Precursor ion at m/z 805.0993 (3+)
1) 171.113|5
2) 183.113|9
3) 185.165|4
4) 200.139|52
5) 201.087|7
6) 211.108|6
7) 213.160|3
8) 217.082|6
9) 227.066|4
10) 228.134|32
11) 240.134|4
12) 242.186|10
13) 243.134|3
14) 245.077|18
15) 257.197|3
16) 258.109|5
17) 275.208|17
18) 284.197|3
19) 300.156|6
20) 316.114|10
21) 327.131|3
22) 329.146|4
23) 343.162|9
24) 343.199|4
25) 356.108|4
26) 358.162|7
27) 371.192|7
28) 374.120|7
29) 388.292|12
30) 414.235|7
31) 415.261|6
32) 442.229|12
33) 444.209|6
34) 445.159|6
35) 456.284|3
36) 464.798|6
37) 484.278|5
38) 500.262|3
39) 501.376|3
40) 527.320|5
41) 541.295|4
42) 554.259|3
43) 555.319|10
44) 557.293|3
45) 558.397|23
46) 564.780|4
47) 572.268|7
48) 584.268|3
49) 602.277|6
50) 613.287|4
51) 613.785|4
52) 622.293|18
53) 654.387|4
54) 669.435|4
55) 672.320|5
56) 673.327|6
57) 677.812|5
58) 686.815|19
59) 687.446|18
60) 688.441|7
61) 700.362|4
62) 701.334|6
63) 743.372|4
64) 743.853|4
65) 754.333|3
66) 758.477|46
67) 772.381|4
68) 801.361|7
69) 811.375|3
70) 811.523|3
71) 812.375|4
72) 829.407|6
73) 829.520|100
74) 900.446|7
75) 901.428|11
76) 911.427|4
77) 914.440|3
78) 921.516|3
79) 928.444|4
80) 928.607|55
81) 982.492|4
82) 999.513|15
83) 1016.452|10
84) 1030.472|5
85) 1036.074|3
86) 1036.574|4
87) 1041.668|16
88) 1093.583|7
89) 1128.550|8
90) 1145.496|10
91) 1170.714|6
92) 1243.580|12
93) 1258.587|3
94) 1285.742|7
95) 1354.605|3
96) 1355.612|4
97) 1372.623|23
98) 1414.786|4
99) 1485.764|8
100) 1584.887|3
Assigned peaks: 171.113 = int. VA | 185.165 = int. LV-CO | 200.139 = a2 | 201.087 = int. AE | 211.108 = b2-NH3 | 213.160 = int. LV | 217.082 = int. DT | 227.066 = int. ED-H2O | 228.134 = b2 | 242.186 = int. LK | 243.134 = int. EL | 245.077 = int. ED | 257.197 = y2-H2O | 258.109 = int. AEG | 275.208 = y2 | 284.197 = int. LVA | 300.156 = int. EVA | 316.114 = int. AED | 329.146 = int. AAEG | 343.162 = b3 | 356.108 = int. EDE-H2O | 358.162 = int. DEL | 371.192 = int. VAAE | 374.120 = int. EDE | 388.292 = y3 | 415.261 = y8²⁺ | 444.209 = b4 | 445.159 = int. AEDE | 456.284 = y9-NH3²⁺ | 464.798 = y9²⁺ | 500.262 = b9²⁺ | 501.376 = y4 | 554.259 = b5-H2O | 558.397 = y5 | 564.780 = b10²⁺ | 572.268 = b5 | 613.287 = b11-H2O²⁺ | 613.785 = b11-NH3²⁺ | 622.293 = b11²⁺ | 669.435 = y6-H2O | 677.812 = b12-H2O²⁺ | 686.815 = b12²⁺ | 687.446 = y6 | 700.362 = b6 | 758.477 = y7 | 812.375 = b7-NH3 | 829.407 = b7 | 829.520 = y8 | 921.516 = y17²⁺ | 928.444 = b17²⁺ | 982.492 = b9-NH3 | 999.513 = b9 | 1036.074 = y19²⁺ | 1036.574 = y19²⁺ isotope | 1041.668 = y10 | 1093.583 = y20²⁺ | 1128.550 = b10 | 1170.714 = y11 | 1243.580 = b11 | 1285.742 = y12 | 1354.605 = b12-H2O | 1355.612 = b12-NH3 | 1372.623 = b12 | 1414.786 = y13 | 1584.887 = y15
Best match: NLDTQKEVAEDELVAAEGLLKK 98%
Molecular formula: C104H177N27O38; Share of listed intensity explained: 73%; Cleavages seen: 18 of 21; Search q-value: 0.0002; Residues whose order the peaks leave open: N1-L2, V8-A9

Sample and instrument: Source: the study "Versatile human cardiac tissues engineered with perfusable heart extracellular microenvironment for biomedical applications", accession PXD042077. Sample organism: Sus scrofa domesticus. Sample details: material: decellularized heart extracellular matrix hydrogel. Digestion was done with trypsin. Instrument and fragmentation method: Q Exactive HF, HCD.